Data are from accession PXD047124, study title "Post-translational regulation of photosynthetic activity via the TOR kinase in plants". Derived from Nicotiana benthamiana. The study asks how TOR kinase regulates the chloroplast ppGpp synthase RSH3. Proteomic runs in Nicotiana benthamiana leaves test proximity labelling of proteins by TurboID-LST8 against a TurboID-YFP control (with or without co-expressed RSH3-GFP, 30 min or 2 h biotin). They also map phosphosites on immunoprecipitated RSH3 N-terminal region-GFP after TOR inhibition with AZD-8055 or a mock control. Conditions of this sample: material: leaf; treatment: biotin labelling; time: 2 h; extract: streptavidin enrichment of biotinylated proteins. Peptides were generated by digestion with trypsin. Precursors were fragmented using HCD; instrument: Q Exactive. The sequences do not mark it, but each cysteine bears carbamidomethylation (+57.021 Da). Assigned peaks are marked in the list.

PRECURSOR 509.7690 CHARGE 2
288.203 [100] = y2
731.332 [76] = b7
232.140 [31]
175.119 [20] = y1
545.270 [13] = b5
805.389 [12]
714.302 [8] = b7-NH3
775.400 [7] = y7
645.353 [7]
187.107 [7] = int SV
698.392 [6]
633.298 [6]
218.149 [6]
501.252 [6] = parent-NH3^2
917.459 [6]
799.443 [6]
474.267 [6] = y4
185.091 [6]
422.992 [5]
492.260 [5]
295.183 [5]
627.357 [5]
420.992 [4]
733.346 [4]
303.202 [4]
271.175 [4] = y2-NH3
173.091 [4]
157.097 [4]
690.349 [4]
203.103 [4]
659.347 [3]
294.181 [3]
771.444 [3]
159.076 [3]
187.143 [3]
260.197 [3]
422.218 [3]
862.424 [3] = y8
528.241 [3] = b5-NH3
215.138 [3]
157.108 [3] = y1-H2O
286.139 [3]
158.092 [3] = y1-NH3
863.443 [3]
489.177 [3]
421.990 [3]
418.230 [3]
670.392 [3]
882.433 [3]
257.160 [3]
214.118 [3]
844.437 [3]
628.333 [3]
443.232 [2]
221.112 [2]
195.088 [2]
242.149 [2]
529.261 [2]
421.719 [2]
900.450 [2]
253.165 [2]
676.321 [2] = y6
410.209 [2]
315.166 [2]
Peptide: RSVSDADIR (confidence 99%)
Calculated mass: 1017.5203 Da
Precursor mass error: +3.1 ppm
Intensity explained: 55%
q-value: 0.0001
Precursor neutral mass: 1017.523 Da
Residues whose order the peaks leave open: S4-D5, A6-D7